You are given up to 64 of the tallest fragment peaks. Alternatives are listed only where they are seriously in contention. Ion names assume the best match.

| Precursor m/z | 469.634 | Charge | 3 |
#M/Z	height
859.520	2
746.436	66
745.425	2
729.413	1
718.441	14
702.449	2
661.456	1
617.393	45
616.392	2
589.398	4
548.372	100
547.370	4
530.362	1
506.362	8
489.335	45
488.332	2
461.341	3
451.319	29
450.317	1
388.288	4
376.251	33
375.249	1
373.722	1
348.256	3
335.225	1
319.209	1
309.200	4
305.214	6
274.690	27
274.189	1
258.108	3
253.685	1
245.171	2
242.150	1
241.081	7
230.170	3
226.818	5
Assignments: 242.150 -> int LQ; 258.108 -> int QE; 274.690 -> y2(2+); 305.214 -> whole tag; 348.256 -> a1; 376.251 -> b1; 451.319 -> y1; 461.341 -> a2; 489.335 -> b2; 530.362 -> y2-18; 548.372 -> y2; 589.398 -> a3; 617.393 -> b3; 661.456 -> y3; 718.441 -> a4; 729.413 -> b4-17; 746.436 -> b4; 859.520 -> b5
Top hit: (tmtpro)-ALQEIPK(tmtpro)
Confidence in the match: 99%
Modified residues: a TMTpro tag on the N-terminus and a TMTpro tag on K7
Share of listed intensity explained: 88%
Bonds covered: 6 of 6
Protein's organism: Bdellovibrio bacteriovorus

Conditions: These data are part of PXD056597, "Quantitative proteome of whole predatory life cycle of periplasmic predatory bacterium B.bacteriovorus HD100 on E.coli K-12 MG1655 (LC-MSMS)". The analysed material came from Bdellovibrio bacteriovorus HD100. Conditions of this sample: strain: HD100 and K-12 MG1655; material: cell pellet; genotype: wild type; medium: Ca/HEPES buffer. The protein sample was treated with trypsin for digestion. Measurements were performed with Orbitrap Fusion Lumos as the instrument.